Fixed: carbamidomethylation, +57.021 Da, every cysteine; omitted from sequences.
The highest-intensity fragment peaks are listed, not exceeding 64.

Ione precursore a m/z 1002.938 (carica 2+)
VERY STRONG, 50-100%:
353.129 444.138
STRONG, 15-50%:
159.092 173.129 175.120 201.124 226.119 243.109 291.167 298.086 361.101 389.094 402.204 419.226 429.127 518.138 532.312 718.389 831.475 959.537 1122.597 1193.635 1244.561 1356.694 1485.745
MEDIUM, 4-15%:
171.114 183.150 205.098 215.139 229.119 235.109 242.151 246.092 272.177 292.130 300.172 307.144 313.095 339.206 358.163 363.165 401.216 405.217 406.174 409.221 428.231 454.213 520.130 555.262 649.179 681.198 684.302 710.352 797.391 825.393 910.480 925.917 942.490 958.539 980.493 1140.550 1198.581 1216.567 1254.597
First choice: MN(-nh3)CMEYAYQLWLQGSK
Certainty: 65%
Precursor neutral mass: 2003.861 Da
Assignments:
532.312  y5
718.389  y6
419.226  y4
1122.597  y9
1193.635  y10
291.167  y3
1356.694  y11
389.094  b3
831.475  y7
518.138  int(N(-nh3)CME)
402.204  y4-NH3
959.537  y8
361.101  a3
1485.745  y12
159.092  imm. W
401.216  y4-H2O
363.165  int(AYQ)
405.217  int(YQL)
649.179  b5
520.130  b4
428.231  int(QLW)

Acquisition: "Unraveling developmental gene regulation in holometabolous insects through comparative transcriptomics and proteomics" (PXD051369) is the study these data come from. Species of origin: Bombyx mori. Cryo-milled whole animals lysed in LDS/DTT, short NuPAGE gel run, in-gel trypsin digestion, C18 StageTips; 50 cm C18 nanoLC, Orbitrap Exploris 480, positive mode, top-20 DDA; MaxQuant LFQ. The sample: material: whole animal; time: egg, freshly laid (white); stage: egg. Protein digestion was performed with trypsin. Acquisition details: instrument Orbitrap Exploris 480, fragmentation HCD.